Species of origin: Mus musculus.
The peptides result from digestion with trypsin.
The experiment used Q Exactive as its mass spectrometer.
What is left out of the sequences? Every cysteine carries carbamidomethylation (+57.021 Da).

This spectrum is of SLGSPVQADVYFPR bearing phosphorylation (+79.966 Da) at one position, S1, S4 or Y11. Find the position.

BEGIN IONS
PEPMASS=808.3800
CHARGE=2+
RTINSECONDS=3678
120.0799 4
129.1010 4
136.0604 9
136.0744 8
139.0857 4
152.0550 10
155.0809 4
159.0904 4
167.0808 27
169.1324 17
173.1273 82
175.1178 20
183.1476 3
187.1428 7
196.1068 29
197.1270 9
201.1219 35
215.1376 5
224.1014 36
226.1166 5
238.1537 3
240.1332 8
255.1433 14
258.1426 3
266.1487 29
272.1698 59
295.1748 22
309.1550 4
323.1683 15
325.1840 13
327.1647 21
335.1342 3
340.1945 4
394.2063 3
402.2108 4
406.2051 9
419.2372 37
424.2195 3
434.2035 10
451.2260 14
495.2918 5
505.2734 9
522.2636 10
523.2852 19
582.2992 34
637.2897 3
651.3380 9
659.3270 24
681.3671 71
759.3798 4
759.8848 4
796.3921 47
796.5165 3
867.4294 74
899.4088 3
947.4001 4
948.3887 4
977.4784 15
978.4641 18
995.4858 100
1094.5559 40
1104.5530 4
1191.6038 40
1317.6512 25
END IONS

Site: S4. Peptide: SLGS[Phospho]PVQADVYFPR. The modification must be on S4, not on S1, to fit b2 at 201.1219 and b3 at 258.1426. y5 at 681.3671, y7 at 867.4294 and y8 at 995.4858 will fit S4 but will not fit Y11.

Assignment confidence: 0.99
Peak assignments: 175.12: y1, 272.17: y2, 419.24: y3, 582.30: y4, 681.37: y5, 796.39: y6, 867.43: y7, 995.49: y8, 1094.56: y9, 1191.60: y10, 201.12: b2, 258.14: b3, 255.14: y2-NH3, 402.21: y3-NH3, 977.48: y8-H2O, 978.46: y8-NH3, 1317.65: y12-H3PO4, 659.33: y12-H3PO4++, 240.13: b3-H2O, 327.16: b4-H3PO4, 424.22: b5-H3PO4, 523.29: b6-H3PO4, 651.34: b7-H3PO4, 173.13: a2, 759.38: precursor-H3PO4++, 169.13: int(PV-CO), 197.13: int(PV), 325.18: int(PVQ), 120.08: F immonium, 136.07: Y immonium, 759.88: precursor-H3PO4++ iso1